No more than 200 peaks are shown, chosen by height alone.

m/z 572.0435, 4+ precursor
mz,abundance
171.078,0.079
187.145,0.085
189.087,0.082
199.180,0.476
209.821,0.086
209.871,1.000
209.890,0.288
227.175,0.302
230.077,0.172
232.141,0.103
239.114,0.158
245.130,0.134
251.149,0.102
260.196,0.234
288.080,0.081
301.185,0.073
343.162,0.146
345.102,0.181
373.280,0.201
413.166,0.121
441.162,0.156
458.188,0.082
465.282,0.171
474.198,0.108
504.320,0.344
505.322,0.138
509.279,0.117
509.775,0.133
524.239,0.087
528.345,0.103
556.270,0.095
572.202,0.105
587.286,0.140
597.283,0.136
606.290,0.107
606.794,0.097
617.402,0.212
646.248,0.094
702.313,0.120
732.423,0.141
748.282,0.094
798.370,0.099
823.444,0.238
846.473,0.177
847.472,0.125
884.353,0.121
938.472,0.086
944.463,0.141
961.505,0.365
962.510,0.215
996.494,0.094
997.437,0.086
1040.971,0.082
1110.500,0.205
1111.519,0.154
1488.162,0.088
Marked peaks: 260.196 y2 +IK, 373.280 y3 +L, 187.145 y3^2, 504.320 y4 +M, 617.402 y5 +I, 732.423 y6 +D, 846.473 y7 +N, 961.505 y8 +D, 227.175 b2 +II, 465.282 b4 +TH, 823.444 b7 +PNF, 938.472 b8 +N[Deamidated], 606.290 b11^2 +GN[Deamidated]T, 944.463 y8-NH3, 597.283 b11-H2O^2, 199.180 a2, 230.077 internal-DN, 239.114 internal-TH, 245.130 internal-IM, 288.080 internal-N[Deamidated]GN[Deamidated], 343.162 internal-LDN, 345.102 internal-DND, 458.188 internal-LDND, 474.198 internal-PNFN[Deamidated], 646.248 internal-PNFN[Deamidated]GN[Deamidated], 505.322 y4 isotope, 606.794 b11^2 isotope, 847.472 y7 isotope, 962.510 y8 isotope
Putative peptide: IITHPNFN[Deamidated]GN[Deamidated]TLDNDIMLIK (90%) or IITHPN[Deamidated]FN[Deamidated]GNTLDNDIMLIK (5%)
Molecular formula: C101H161N25O33S; Share of listed intensity explained: 56%; Bond coverage: 12 of 19; Precursor neutral mass: 2284.145 Da; Residues the ladder does not order: T3-H4, P5-F7, G9-T11, I19-K20

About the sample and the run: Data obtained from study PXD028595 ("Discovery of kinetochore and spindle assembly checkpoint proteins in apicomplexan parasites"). Biological source: Plasmodium berghei anka. Recorded for this sample: strain: ANKA; extract: immunoprecipitation (on-bead digest). The mass spectrometer was Q Exactive HF.